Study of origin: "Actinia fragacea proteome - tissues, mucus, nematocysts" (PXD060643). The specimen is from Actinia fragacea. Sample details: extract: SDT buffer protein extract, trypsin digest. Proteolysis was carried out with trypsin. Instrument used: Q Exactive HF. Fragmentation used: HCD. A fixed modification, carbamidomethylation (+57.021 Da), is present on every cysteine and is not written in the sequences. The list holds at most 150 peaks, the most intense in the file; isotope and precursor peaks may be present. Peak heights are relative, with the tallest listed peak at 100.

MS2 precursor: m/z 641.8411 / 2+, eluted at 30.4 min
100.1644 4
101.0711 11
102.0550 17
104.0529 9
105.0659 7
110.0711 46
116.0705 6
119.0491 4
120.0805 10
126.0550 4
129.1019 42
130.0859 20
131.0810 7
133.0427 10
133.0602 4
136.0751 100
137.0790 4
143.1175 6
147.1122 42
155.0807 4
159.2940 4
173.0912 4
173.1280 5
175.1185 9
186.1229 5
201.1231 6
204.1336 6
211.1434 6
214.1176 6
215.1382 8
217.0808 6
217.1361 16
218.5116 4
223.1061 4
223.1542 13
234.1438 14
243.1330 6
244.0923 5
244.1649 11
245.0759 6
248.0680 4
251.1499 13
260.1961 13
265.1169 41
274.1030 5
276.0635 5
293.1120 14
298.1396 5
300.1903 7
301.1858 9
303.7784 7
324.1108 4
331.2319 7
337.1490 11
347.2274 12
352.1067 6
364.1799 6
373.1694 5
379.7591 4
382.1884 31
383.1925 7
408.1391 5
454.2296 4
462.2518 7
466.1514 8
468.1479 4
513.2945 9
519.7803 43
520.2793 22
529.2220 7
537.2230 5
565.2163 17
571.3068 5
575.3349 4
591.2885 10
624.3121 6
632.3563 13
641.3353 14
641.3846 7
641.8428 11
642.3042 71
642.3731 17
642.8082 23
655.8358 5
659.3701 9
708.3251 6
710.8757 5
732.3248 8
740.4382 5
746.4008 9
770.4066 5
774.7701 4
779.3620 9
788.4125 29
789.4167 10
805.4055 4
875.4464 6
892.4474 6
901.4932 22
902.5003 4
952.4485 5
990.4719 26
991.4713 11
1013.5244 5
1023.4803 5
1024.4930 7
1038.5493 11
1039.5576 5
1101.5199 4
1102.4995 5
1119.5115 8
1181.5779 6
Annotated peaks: imm Q = 101.0711; imm E = 102.0550; imm M = 104.0529; imm H = 110.0711; y1-H2O = 129.1019; y1-NH3 = 130.0859; y1 = 147.1122; a2 = 217.1361; y2 = 260.1961; y3 = 331.2319; b3-H2O = 364.1799; b3 = 382.1884; b3 isotope = 383.1925; y9^2+ = 519.7803; y9^2+ isotope = 520.2793; y5-NH3 = 571.3068; b5 = 624.3121; precursor^2+ = 641.8428; y6 = 659.3701; y7-H2O = 770.4066; y7 = 788.4125; y7 isotope = 789.4167; b7-H2O = 805.4055; y8 = 901.4932; y8 isotope = 902.5003; b8 = 952.4485; b9 = 1023.4803; y9 = 1038.5493; y9 isotope = 1039.5576
Best candidate: MIHIEAQEAIK
Probability: 99%
Elemental formula: C56H95N15O17S | Theoretical neutral mass: 1281.6751 Da | Explained intensity: 36% | Backbone bonds with an ion: 7 of 10 | Termini: one end was not made by the enzyme | Order taken from the database: M1-I2, A6-E8